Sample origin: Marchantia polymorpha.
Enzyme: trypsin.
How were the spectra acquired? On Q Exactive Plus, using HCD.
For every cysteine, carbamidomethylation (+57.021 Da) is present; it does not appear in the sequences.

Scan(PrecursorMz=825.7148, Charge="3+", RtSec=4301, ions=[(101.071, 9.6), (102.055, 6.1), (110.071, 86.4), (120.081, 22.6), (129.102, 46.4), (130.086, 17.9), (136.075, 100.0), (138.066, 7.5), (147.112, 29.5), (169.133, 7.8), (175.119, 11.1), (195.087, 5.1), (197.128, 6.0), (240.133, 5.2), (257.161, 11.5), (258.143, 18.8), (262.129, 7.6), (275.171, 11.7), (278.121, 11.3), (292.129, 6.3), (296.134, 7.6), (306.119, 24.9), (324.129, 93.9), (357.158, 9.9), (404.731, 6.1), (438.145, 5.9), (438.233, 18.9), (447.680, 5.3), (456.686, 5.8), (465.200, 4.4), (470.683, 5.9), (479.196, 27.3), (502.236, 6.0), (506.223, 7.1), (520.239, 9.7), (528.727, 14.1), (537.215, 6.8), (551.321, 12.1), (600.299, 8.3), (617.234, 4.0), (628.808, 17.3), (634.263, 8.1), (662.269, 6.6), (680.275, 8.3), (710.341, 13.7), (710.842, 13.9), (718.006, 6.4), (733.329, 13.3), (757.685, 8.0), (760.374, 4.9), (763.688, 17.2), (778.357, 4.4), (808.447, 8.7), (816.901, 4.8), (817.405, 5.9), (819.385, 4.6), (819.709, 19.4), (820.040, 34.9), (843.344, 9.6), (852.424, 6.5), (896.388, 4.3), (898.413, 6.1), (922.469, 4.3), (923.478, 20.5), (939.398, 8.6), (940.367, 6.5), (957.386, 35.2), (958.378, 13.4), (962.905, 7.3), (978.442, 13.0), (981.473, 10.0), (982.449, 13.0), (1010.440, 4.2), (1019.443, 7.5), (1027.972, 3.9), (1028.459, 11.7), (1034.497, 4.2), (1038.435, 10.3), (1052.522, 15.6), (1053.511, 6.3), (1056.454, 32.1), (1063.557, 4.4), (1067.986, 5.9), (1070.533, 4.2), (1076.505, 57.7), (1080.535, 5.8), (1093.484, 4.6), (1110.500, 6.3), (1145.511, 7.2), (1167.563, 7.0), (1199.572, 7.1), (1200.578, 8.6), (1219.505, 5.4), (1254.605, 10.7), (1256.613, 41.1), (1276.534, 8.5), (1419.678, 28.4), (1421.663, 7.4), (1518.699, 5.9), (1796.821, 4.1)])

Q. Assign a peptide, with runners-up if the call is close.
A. EGHPVCYNVYGFEDKELYQK
Assignment confidence: 99%

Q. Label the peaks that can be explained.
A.
imm Q: 101.071
a1: 102.055
imm H: 110.071
imm F: 120.081
y1-H2O: 129.102
y1-NH3: 130.086
imm Y: 136.075
y1: 147.112
int PV-CO: 169.133
int GH: 195.087
int PV: 197.128
y2-H2O: 257.161
y2-NH3: 258.143
y2: 275.171
int YQ: 292.129
a3: 296.134
b3-H2O: 306.119
b3: 324.129
int PVC: 357.158
y6++: 404.731
int CYN: 438.145
y3: 438.233
b8-NH3++: 470.683
b8++: 479.196
b5-H2O: 502.236
int FEDK: 520.239
b9++: 528.727
y4: 551.321
y9++: 600.299
y10++: 628.808
int PVCYN: 634.263
b6-H2O: 662.269
b6: 680.275
y11++: 710.341
y11++ isotope: 710.842
y17+++: 718.006
int PVCYNV: 733.329
y18+++: 763.688
y6: 808.447
y13++: 816.901
y13++ isotope: 817.405
prec-H2O+++: 819.709
prec-NH3+++: 820.040
b7: 843.344
y7: 923.478
b8-NH3: 940.367
b8: 957.386
b16++: 962.905
y15++: 978.442
b17-H2O++: 1010.440
b17++: 1019.443
y16++: 1027.972
a9: 1028.459
b9-H2O: 1038.435
y8: 1052.522
b9: 1056.454
y17-NH3++: 1067.986
y17++: 1076.505
b10: 1219.505
y10: 1256.613
b11: 1276.534
y11: 1419.678